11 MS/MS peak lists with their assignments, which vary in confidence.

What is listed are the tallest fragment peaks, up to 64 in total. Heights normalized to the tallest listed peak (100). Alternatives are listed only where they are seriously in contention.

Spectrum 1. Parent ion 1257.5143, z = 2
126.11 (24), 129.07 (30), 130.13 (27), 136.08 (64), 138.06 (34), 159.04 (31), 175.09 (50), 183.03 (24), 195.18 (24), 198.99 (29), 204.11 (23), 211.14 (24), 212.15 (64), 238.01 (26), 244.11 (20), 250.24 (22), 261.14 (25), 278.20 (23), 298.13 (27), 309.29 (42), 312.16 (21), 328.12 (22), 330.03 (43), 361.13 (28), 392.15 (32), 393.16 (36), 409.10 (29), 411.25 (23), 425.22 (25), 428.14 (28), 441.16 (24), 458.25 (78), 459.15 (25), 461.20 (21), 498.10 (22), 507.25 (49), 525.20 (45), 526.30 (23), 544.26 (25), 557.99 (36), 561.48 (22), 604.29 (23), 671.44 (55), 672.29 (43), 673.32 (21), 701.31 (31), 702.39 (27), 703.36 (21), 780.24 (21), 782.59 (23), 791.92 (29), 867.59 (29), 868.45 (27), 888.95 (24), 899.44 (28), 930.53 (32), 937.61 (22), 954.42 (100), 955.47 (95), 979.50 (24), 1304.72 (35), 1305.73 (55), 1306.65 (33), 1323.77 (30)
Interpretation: ES[+79.9663]PAGTPNPT[+79.9663]PPSS[+79.9663]PSVGGVPWR [40%]; ESPAGT[+79.9663]PNPT[+79.9663]PPSS[+79.9663]PSVGGVPWR [30%]; ES[+79.9663]PAGT[+79.9663]PNPTPPSS[+79.9663]PSVGGVPWR [10%]; ES[+79.9663]PAGTPNPT[+79.9663]PPS[+79.9663]SPSVGGVPWR [5%]
Localization is not certain.
Assigned peaks under the best match: immonium W (159.04) | y1+ (175.09) | b2-H3PO4+ (198.99) | y2+ (361.13) | y3-NH3+ (441.16) | y3+ (458.25) | y3+ isotope (459.15) | b6-H3PO4+ (525.20) | y6+ (671.44) | y9-NH3+ or y17-H2O++ (937.61) | y9+ (954.42) | y13-H3PO4+ (1304.72) | y12+ (1305.73) | y12+ isotope (1306.65)

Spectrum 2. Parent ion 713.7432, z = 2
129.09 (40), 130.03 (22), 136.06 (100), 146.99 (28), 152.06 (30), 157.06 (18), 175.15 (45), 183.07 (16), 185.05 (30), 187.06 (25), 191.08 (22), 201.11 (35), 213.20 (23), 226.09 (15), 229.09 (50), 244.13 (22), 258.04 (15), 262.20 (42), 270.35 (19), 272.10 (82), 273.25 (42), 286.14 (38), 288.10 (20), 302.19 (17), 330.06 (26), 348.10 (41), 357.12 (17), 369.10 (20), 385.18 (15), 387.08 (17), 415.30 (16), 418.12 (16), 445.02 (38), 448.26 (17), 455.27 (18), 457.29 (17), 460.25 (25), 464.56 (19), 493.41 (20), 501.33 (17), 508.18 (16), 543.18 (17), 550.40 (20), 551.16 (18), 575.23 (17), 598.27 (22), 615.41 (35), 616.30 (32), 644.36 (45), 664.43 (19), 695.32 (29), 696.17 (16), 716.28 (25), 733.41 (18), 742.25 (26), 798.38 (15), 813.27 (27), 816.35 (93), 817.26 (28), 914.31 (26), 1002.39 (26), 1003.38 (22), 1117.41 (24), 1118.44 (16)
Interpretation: LDGETAS[+79.9663]DS[+79.9663]ESR [50%]; LDGET[+79.9663]ASDS[+79.9663]ESR [30%]; LDGETAS[+79.9663]DSES[+79.9663]R [10%]; LDGET[+79.9663]ASDSES[+79.9663]R [5%]
Localization is not certain.
Assigned peaks under the best match: y1-H2O+ (157.06) | y1+ (175.15) | a2+ (201.11) | b2+ (229.09) | y2-H2O+ (244.13) | a3+ (258.04) | y2+ (262.20) | b3+ (286.14) | a4+ (387.08) | b4+ (415.30) | y4-H3PO4+ (460.25) | y5-H3PO4+ (575.23) | y6-H3PO4+ (742.25) | y7-H3PO4+ (813.27) | y8-H3PO4+ (914.31)

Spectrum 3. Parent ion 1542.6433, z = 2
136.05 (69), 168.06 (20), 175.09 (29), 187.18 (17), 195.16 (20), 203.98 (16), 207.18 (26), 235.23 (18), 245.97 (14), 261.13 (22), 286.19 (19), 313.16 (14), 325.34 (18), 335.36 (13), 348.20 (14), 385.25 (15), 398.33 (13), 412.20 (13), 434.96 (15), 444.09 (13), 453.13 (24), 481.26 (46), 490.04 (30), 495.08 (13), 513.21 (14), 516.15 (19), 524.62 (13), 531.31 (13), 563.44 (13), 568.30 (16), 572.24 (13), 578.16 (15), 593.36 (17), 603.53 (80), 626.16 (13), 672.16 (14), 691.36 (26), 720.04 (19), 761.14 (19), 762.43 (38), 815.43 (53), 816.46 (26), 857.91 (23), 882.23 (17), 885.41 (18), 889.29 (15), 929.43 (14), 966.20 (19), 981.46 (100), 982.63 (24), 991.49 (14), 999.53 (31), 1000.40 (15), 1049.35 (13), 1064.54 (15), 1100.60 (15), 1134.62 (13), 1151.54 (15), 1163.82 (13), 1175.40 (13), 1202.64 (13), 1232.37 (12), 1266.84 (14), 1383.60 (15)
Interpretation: no reliable match

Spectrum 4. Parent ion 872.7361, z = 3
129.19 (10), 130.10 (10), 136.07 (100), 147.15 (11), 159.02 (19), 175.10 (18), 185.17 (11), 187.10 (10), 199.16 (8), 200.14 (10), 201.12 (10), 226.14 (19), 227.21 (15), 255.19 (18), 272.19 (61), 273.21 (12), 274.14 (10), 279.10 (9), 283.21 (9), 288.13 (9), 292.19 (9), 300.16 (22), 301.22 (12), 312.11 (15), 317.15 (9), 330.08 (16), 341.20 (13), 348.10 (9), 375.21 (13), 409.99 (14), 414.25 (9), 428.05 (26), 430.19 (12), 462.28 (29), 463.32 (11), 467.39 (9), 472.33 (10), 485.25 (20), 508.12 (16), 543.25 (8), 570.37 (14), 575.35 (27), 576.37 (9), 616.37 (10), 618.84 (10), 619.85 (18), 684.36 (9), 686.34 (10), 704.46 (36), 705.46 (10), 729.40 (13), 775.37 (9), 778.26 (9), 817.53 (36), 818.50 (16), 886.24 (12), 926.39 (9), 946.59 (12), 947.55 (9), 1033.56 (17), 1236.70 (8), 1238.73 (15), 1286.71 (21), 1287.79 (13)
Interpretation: no confident match

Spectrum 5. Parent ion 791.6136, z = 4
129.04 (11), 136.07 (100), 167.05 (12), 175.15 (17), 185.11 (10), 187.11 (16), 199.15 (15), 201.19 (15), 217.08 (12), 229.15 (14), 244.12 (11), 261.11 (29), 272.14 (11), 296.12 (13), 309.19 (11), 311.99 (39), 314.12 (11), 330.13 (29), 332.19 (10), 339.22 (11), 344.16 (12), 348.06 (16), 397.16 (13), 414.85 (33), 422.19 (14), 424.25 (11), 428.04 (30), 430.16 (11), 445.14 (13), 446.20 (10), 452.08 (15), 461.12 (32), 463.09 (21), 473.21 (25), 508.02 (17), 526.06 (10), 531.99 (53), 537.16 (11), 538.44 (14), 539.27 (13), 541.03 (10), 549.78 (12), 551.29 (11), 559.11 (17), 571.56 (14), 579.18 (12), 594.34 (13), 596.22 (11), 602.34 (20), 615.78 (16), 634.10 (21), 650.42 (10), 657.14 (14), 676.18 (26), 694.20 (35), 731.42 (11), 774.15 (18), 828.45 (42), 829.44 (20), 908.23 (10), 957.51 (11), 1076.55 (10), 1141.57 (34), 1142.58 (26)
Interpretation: no reliable match

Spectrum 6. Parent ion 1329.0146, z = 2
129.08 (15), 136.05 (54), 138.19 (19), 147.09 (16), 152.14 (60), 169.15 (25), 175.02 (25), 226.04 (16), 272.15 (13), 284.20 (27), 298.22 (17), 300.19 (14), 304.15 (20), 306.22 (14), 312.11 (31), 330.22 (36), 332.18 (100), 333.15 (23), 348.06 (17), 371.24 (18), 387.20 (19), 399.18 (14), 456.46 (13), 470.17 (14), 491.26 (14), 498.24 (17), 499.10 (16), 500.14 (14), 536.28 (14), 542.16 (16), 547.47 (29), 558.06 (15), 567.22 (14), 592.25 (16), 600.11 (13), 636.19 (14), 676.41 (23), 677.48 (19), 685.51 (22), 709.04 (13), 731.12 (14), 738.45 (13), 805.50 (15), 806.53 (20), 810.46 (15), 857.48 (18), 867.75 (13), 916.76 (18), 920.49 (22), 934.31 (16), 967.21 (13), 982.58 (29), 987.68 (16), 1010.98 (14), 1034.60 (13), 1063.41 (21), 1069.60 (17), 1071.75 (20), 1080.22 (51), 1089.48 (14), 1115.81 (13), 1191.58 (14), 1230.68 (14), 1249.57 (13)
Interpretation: no reliable match

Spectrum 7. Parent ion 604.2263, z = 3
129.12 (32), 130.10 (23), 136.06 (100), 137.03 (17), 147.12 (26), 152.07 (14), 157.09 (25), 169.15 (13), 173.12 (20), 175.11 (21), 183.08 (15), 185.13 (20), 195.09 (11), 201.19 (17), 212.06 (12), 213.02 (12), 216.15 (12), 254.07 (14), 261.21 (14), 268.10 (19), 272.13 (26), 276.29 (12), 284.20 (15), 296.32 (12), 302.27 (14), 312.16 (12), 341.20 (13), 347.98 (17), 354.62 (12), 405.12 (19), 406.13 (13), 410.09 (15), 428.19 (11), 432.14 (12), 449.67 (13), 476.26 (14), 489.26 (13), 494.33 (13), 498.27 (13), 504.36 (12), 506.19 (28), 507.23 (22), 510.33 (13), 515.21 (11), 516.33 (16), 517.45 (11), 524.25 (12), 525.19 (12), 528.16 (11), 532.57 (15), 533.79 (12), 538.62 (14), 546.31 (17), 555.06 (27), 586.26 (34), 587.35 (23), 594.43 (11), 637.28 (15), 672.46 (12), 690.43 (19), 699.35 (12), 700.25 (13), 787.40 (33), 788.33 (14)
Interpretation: no reliable match

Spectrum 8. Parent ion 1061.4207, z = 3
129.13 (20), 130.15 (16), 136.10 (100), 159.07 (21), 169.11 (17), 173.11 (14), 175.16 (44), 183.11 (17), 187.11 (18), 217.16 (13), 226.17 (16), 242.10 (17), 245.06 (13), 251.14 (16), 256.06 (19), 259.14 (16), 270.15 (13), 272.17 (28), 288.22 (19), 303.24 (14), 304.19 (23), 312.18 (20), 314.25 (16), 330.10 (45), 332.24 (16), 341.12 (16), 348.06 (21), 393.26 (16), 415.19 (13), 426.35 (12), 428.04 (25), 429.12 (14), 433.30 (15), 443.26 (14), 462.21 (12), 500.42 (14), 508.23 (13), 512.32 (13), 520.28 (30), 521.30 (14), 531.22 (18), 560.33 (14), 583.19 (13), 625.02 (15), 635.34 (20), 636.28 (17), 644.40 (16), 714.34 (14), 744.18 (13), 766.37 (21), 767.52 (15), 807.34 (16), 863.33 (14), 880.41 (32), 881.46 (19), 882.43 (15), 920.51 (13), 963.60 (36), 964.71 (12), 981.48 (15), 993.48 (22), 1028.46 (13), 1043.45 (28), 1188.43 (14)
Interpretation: unassigned

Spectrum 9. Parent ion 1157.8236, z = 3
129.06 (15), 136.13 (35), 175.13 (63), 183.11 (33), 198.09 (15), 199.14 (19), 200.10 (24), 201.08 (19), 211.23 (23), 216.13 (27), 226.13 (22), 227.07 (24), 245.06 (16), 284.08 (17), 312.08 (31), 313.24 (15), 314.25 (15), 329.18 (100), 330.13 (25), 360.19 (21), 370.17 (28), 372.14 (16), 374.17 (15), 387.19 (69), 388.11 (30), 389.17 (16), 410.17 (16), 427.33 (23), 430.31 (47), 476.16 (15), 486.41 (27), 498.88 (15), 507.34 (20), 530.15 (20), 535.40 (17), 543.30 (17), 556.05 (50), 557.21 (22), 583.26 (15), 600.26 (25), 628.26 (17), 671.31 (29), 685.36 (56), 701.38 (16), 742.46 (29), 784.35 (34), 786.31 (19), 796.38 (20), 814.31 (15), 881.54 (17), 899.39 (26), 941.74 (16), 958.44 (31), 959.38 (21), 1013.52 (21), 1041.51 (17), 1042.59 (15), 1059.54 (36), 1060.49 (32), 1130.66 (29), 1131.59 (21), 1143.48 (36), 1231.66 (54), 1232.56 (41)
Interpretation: none found

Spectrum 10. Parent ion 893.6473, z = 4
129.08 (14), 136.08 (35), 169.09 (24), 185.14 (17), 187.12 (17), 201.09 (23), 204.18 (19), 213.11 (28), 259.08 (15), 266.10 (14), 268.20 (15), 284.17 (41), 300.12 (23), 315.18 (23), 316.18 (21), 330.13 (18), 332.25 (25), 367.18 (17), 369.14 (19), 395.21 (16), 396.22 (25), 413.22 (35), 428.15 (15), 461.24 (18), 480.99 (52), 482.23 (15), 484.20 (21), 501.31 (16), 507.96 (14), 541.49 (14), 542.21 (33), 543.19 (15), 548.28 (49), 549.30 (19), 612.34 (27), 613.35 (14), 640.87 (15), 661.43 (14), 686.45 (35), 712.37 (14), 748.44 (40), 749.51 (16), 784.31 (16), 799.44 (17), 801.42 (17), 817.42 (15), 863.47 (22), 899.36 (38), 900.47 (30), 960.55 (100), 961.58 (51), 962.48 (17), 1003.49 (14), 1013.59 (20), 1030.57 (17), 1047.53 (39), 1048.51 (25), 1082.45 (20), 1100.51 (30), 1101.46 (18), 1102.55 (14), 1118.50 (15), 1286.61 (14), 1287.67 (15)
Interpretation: no peptide assigned

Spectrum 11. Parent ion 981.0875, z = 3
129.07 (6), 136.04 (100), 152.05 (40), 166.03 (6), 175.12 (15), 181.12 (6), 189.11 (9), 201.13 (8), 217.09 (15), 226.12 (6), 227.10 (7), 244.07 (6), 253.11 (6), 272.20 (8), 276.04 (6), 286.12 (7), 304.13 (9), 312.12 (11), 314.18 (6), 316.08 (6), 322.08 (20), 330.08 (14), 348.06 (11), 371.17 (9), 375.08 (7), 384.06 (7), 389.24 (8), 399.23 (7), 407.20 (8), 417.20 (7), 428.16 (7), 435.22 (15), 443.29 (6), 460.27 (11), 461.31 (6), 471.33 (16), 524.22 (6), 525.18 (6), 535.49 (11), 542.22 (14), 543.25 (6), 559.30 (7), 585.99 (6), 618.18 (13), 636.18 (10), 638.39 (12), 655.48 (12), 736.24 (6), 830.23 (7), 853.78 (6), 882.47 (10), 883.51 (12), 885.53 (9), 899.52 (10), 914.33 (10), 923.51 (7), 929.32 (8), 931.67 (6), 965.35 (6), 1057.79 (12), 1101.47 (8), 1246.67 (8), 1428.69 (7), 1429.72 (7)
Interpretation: no peptide assigned

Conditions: This one is from Mus musculus. Acquired on Orbitrap Fusion Lumos. Fragment m/z values are accurate only to about 0.5.